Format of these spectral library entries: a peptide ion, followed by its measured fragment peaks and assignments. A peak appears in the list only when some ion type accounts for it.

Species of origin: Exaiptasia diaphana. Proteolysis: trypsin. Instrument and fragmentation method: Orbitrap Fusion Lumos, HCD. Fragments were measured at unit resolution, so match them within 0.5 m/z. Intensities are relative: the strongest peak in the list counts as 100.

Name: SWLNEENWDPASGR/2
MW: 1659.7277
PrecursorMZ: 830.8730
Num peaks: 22
157.03 9 y1-H2O
159.01 26 imm(W)
175.08 24 y1
215.07 9 y2-NH3
232.10 10 y2
246.10 31 a2
274.05 51 b2
319.11 9 y3
387.18 10 b3
470.17 9 y5-NH3
487.20 100 y5
488.21 32 y5 iso1
602.24 20 y6
788.30 16 y7
902.29 23 y8
903.28 11 y8 iso1
1031.32 22 y9
1032.36 14 y9 iso1
1160.36 15 y10
1161.34 10 y10 iso1
1274.37 13 y11
1275.35 10 y11 iso1
How sure: 0.99